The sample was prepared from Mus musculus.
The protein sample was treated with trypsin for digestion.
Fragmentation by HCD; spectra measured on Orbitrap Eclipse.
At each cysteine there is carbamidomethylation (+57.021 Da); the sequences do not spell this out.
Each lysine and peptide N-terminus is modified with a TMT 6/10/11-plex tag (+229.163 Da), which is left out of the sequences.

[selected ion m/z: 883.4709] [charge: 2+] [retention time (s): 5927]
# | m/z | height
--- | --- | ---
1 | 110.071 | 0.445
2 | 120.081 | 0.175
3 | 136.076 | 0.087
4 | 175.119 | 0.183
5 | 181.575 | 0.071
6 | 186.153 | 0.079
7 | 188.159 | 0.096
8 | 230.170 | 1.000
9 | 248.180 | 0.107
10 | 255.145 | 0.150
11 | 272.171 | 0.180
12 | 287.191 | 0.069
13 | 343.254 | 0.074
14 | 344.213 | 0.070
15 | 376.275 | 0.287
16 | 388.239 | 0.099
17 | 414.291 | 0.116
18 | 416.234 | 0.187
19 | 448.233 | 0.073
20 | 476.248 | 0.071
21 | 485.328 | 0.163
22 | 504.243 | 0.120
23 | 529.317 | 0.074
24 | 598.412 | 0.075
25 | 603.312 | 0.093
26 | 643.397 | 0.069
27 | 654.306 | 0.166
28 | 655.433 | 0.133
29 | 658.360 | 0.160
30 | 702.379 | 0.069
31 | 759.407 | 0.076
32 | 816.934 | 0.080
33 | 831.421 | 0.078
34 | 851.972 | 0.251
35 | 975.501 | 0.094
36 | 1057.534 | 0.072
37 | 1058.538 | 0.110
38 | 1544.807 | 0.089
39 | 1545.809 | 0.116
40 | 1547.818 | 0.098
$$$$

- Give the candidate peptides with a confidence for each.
  GELETSQM(ox)LFIPR (99%)

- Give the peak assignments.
  120.081 F immonium | 175.119 y1 | 230.170 whole tag | 255.145 y2-NH3 | 272.171 y2 | 287.191 b1 | 388.239 a2 | 416.234 b2 | 529.317 b3 | 658.360 b4 | 759.407 b5 | 1057.534 b8-CH4SO

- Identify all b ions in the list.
  b1, b2, b3, b4 and b5.

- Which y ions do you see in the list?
  y1 and y2.